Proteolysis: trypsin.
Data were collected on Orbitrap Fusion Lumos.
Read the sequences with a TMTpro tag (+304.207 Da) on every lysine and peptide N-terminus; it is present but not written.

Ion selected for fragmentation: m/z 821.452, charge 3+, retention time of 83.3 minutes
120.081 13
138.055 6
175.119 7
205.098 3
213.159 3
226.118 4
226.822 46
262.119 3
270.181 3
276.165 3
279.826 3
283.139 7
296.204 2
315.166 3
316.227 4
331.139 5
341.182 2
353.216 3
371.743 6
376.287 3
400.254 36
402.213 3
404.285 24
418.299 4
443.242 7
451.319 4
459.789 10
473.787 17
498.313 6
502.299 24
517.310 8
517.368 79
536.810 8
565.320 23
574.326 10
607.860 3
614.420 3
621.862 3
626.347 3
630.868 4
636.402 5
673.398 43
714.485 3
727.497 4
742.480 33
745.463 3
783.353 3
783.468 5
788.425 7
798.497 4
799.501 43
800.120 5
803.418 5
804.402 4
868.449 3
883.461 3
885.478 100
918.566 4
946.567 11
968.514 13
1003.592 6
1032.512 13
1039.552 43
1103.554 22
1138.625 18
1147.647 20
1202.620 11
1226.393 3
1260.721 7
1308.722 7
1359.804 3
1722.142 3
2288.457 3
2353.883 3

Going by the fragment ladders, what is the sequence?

Precursor m/z 821.452 at 3+ works out to 2461.334 Da neutral mass.

Take water plus a proton (19.018) as the start and read the y series from the C-terminus:
y1 175.119: +156.101 = R
y2 276.165: +101.046 = T
y4 517.310: +241.145 = tentatively L/I + Q, order unknown
y? 673.398: +156.088 = tentatively R, or G + V, order unknown
y? 788.425: +115.027 = D
y? 885.478: +97.053 = P
y? 1032.512: +147.034 = M(+15.99)
y? 1103.554: +71.042 = A
y? 1202.620: +99.066 = V
Between the last y ion and the whole peptide (MH+): 1259.72 = a gap (residues unknown)

The b ladder begins at 1.007 (a proton) and is read from the N-terminus:
b1 404.285: +403.278 = V with the terminal +304.21
b2 517.368: +113.083 = L/I
b3 614.420: +97.052 = P
b4 742.480: +128.060 = Q
b5 799.501: +57.021 = G
b6 946.567: +147.066 = F
b7 1003.592: +57.025 = G
b9 1147.647: +144.055 = tentatively G + S, order unknown
b10 1260.721: +113.074 = L/I
b11 1359.804: +99.083 = V

That gives VLPQGFG[144.055 Da]LVAM[+15.9949]PD[156.088 Da][241.145 Da]TR; these steps do not settle the rest. L = Leu or Ile.

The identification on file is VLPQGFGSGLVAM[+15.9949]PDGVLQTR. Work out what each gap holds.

The gap of 144.055 is SG, calculated 144.053.
The gap of 156.088 is GV, calculated 156.090.
The gap of 241.145 is LQ, calculated 241.143.
Whole peptide: calculated 2461.332 Da, measured 2461.334.

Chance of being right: 0.99
Fragment ions: 175.119 is y1; 276.165 is y2; 517.310 is y4; 673.398 is y6; 788.425 is y7; 885.478 is y8; 443.242 is y8^2+; 1032.512 is y9; 1103.554 is y10; 1202.620 is y11; 404.285 is b1; 517.368 is b2; 614.420 is b3; 742.480 is b4; 799.501 is b5; 946.567 is b6; 1003.592 is b7; 1147.647 is b9; 1260.721 is b10; 1359.804 is b11; 868.449 is y8-NH3; 968.514 is y9-CH4SO; 1039.552 is y10-CH4SO; 1138.625 is y11-CH4SO; 1308.722 is y13-CH4SO; 376.287 is a1; 714.485 is a4; 800.120 is p-CH4SO^3+; 205.098 is internal GF; 213.159 is internal LV; 226.118 is internal PQ; 262.119 is internal GFG; 270.181 is internal GLV; 283.139 is internal PQG; 315.166 is internal GSGL; 120.081 is imm(F)